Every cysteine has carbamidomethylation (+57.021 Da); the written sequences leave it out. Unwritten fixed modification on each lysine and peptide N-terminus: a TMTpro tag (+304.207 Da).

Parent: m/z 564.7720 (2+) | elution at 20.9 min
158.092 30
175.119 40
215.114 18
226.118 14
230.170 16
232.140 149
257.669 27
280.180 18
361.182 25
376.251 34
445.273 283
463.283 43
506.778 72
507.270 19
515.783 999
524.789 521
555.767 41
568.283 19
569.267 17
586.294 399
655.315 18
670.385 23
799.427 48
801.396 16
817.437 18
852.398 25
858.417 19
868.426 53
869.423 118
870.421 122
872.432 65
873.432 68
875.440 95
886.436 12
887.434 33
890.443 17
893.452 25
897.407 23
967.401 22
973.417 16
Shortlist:
1) AS(+79.97)PQEGR (99%)
Bond coverage: 5 of 6; From protein: Protein prune homolog 2 (PRUNE2, Q8WUY3); Residues: 1832-1838; Order not fixed by the main ion series: P3-Q4
Peak labels: prec-H3PO4²⁺ at 515.783, y5 at 586.294, b2-H3PO4 at 445.273, y2 at 232.140, b5-H3PO4 at 799.427, prec-H2O²⁺ at 555.767, y1 at 175.119, b1 at 376.251, y1-NH3 at 158.092, y3 at 361.182, b5 at 897.407, b4-H3PO4 at 670.385, y5-H2O at 568.283, y6-H3PO4 at 655.315, y2-NH3 at 215.114, y5-NH3 at 569.267, int(PQ) at 226.118

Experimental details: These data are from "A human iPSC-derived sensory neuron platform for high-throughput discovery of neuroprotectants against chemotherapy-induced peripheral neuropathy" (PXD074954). The sample under study is from Homo sapiens. Recorded for this sample: run type: fraction series; extract: Fe-NTA phosphopeptide enrichment; fraction: 7. Protease for the digest: trypsin. The mass spectrometer used was Orbitrap Ascend, with HCD as the fragmentation method.